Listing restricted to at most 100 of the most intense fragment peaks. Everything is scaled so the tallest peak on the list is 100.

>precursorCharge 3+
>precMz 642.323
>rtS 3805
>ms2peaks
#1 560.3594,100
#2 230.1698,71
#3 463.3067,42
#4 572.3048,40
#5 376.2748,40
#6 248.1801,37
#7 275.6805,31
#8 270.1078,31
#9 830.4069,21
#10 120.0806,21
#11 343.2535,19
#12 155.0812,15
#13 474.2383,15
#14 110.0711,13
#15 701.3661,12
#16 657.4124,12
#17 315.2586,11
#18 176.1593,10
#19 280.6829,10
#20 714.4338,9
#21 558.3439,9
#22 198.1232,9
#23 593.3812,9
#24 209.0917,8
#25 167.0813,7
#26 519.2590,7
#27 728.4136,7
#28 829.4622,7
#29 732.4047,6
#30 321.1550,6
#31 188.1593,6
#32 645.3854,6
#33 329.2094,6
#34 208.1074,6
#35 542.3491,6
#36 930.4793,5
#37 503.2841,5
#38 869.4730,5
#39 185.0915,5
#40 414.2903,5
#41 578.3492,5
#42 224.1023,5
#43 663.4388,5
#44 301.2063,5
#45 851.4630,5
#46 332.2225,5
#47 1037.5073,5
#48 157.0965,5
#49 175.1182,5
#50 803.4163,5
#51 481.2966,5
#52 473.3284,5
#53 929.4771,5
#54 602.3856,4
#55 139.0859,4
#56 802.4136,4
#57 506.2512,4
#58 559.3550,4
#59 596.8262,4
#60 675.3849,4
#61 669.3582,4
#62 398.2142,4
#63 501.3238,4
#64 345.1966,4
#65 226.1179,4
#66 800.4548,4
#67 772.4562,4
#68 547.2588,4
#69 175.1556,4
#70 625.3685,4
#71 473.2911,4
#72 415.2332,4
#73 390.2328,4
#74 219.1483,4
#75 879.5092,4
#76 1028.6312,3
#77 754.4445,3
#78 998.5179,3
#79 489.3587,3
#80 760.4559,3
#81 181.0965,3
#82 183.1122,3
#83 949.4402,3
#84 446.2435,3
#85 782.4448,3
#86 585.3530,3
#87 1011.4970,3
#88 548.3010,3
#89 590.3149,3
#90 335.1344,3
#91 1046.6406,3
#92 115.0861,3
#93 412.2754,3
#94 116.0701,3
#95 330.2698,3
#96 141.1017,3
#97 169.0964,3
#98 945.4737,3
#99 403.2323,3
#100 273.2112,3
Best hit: [+229.1629]-LC[+57.0215]S[+79.9663]PLSEPGDPSK[+229.1629]
Conf.: more likely than not
Also possible: [+229.1629]-LC[+57.0215]SPLS[+79.9663]EPGDPSK[+229.1629], less likely
Species: Homo sapiens
Precursor neutral mass: 1923.947 Da
Peak assignments under the best match: 230.1698 = tag ion | 270.1078 = int PGD | 280.6829 = y3(2+) | 315.2586 = a1 | 343.2535 = b1 | 376.2748 = y1 | 415.2332 = y6(2+) | 463.3067 = y2 | 503.2841 = b2 | 542.3491 = y3-H2O | 560.3594 = y3 | 572.3048 = b3-H3PO4 | 669.3582 = b4-H3PO4 | 675.3849 = y4 | 732.4047 = y5 | 782.4448 = b5-H3PO4 | 829.4622 = y6 | 869.4730 = b6-H3PO4 | 949.4402 = b6-H2O | 998.5179 = b7-H3PO4

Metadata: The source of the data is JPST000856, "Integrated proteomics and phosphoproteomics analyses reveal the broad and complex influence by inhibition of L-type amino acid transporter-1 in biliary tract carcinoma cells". This sample is of Homo sapiens origin. The sample: strain: KKU-100; material: biliary tract cancer cells; extract: IMAC phosphopeptide enrichment. Cleaved with trypsin. Tandem mass spectra were obtained on Q Exactive.